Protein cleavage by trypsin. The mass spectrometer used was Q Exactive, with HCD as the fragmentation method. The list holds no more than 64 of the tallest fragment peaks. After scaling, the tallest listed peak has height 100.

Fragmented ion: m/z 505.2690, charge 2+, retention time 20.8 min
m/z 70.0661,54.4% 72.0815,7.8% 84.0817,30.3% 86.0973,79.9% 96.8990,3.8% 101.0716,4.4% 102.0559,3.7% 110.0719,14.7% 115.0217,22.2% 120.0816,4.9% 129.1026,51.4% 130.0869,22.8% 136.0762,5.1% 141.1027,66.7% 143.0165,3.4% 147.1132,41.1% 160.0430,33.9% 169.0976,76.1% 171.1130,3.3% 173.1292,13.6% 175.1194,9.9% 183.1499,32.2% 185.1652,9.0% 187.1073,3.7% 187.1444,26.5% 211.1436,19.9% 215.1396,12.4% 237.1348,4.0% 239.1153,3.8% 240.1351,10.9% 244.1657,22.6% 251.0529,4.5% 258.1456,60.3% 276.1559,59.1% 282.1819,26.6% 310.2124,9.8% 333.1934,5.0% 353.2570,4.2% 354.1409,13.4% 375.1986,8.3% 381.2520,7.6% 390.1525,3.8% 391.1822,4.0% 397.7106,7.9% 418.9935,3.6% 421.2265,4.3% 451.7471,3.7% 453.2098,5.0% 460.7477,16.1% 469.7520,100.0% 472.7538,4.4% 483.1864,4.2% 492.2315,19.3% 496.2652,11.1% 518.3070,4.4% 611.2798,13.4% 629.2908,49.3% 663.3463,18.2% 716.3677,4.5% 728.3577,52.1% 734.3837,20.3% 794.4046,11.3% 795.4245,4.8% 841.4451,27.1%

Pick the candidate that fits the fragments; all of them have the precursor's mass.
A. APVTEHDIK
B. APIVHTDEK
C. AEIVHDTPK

The peptide is APIVHTDEK (B). Count the b and y ions that match: 5 for A, 14 for B and 3 for C.

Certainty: confident, 99%
Ion assignments:
469.7520  y8^2+
86.0973  imm(L/I)
169.0976  b2
141.1027  a2
258.1456  y2-18
276.1559  y2
70.0661  imm(P)
728.3577  y6
129.1026  y1-18
629.2908  y5
147.1132  y1
183.1499  internal PI-28
84.0817  imm(K-17)
841.4451  y7
282.1819  b3
130.0869  y1-17
734.3837  b7
211.1436  internal PI
492.2315  y4
663.3463  internal PIVHTD
460.7477  y8-18^2+
110.0719  imm(H)
354.1409  internal HTD
611.2798  y5-18
496.2652  prec-18^2+
310.2124  internal PIV
72.0815  imm(V)
381.2520  b4
453.2098  internal VHTD
716.3677  b7-18
518.3070  b5
421.2265  y7^2+
483.1864  internal HTDE
353.2570  a4
391.1822  y3
237.1348  internal VH
239.1153  internal HT
102.0559  imm(E)